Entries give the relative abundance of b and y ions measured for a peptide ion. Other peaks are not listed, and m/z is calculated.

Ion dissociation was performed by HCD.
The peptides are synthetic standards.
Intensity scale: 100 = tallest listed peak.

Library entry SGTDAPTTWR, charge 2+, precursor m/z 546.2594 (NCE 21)
145.0608 3 b(2)
175.1190 3 y(1)
246.1084 10 b(3)
330.6768 3 y(5)^2+
361.1354 10 b(4)
361.1983 3 y(2)
366.1954 2 y(6)^2+
432.1725 34 b(5)
462.2459 2 y(3)
474.2327 15 y(8)^2+
502.7434 2 y(9)^2+
529.2253 1 b(6)
563.2936 3 y(4)
630.2729 1 b(7)
660.3464 100 y(5)
731.3835 21 y(6)
846.4105 19 y(7)
917.4000 1 b(9)
947.4581 3 y(8)

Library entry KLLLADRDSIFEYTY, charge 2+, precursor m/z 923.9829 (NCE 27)
182.0812 8 y(1)
242.1863 6 b(2)
283.1288 38 y(2)
355.2704 8 b(3)
446.1922 14 y(3)
468.3544 9 b(4)
506.7929 2 b(9)^2+
539.3915 4 b(5)
563.3350 7 b(10)^2+
575.2347 3 y(4)
636.8691 17 b(11)^2+
654.4185 5 b(6)
701.3904 100 b(12)^2+
722.3032 6 y(5)
782.9221 91 b(13)^2+
810.5196 1 b(7)
833.4460 85 b(14)^2+
835.3873 1 y(6)
922.4193 1 y(7)
925.5466 7 b(8)
1012.5786 4 b(9)
1125.6626 22 b(10)
1193.5474 4 y(9)
1272.7311 17 b(11)
1308.5742 6 y(10)
1379.6113 10 y(11)
1401.7737 26 b(12)
1492.6954 8 y(12)
1564.8369 12 b(13)
1605.7795 10 y(13)
1665.8846 1 b(14)
1718.8635 3 y(14)

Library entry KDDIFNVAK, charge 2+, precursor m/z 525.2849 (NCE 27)
147.1128 29 y(1)
218.1499 22 y(2)
244.1292 9 b(2)
317.2183 5 y(3)
359.1561 11 b(3)
367.1794 3 b(6)^2+
416.7136 3 b(7)^2+
431.2613 8 y(4)
472.2402 7 b(4)
578.3297 24 y(5)
619.3086 4 b(5)
691.4138 19 y(6)
733.3515 14 b(6)
806.4407 37 y(7)
832.4199 23 b(7)
903.4570 24 b(8)
921.4677 100 y(8)

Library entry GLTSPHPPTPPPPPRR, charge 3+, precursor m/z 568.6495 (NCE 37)
171.1128 37 b(2)
175.1190 50 y(1)
272.1605 15 b(3)
297.1557 12 b(6)^2+
311.6928 21 y(5)^2+
360.2192 31 y(6)^2+
408.7456 50 y(7)^2+
428.2728 7 y(3)
507.7958 10 y(9)^2+
525.3256 17 y(4)
556.3222 100 y(10)^2+
593.3042 12 b(6)
622.3784 44 y(5)
673.3780 16 y(12)^2+
716.8940 13 y(13)^2+
719.4311 27 y(6)
767.4178 28 y(14)^2+
816.4839 14 y(7)
888.4574 35 b(9)
1111.6371 7 y(10)
1276.6685 6 b(13)

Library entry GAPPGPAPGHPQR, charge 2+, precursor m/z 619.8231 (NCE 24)
175.1190 1 y(1)
226.1186 1 b(3)
323.1714 1 b(4)
380.1928 1 b(5)
400.2303 1 y(3)
430.2303 1 y(8)^2+
507.2674 1 y(10)^2+
548.2827 1 b(7)
555.7938 100 y(11)^2+
691.3634 2 y(6)
839.4158 1 b(10)
859.4533 2 y(8)
916.4748 1 y(9)
1013.5275 7 y(10)

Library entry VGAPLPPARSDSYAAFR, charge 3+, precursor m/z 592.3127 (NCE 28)
157.0972 13 b(2)
175.1190 1 y(1)
228.1343 6 b(3)
325.1870 2 b(4)
438.2711 2 b(5)
464.2616 1 y(4)
536.7621 1 y(9)^2+
572.2807 1 y(10)^2+
620.8071 9 y(11)^2+
669.3335 100 y(12)^2+
714.3569 3 y(6)
725.8755 10 y(13)^2+
774.4019 53 y(14)^2+
809.9205 4 y(15)^2+
838.4312 23 y(16)^2+
916.4159 1 y(8)

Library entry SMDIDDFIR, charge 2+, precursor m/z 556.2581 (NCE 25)
175.1190 4 y(1)
219.0798 25 b(2)
288.2030 2 y(2)
334.1067 31 b(3)
389.7083 1 y(6)^2+
435.2714 5 y(3)
447.1908 2 b(4)
447.2218 1 y(7)^2+
512.7421 4 y(8)^2+
550.2984 9 y(4)
562.2177 1 b(5)
665.3253 42 y(5)
677.2447 1 b(6)
778.4094 23 y(6)
824.3131 1 b(7)
893.4363 100 y(7)
937.3972 1 b(8)
1024.4768 1 y(8)

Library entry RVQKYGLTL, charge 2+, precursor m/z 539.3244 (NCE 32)
132.1019 14 y(1)
233.1496 100 y(2)
256.1768 8 b(2)
338.2005 4 b(5)^2+
346.2336 2 y(3)
366.7112 11 b(6)^2+
384.2354 48 b(3)
423.2532 23 b(7)^2+
473.7771 41 b(8)^2+
512.3303 44 b(4)
566.3184 2 y(5)
675.3937 28 b(5)
694.4134 5 y(6)
732.4152 35 b(6)
822.4720 2 y(7)
845.4992 76 b(7)
921.5404 1 y(8)
946.5469 5 b(8)

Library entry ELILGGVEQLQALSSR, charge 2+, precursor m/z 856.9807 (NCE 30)
175.1190 10 y(1)
243.1339 89 b(2)
262.1510 10 y(2)
349.1830 33 y(3)
356.2180 57 b(3)
462.2671 14 y(4)
469.3021 6 b(4)
526.3235 4 b(5)
533.3042 24 y(5)
583.3450 6 b(6)
622.8333 3 y(12)^2+
661.3628 25 y(6)
679.3754 12 y(13)^2+
682.4134 5 b(7)
735.9174 4 y(14)^2+
774.4468 22 y(7)
902.5054 21 y(8)
1031.5480 52 y(9)
1130.6165 12 y(10)
1187.6378 34 y(11)
1244.6593 100 y(12)
1357.7434 42 y(13)
1470.8275 5 y(14)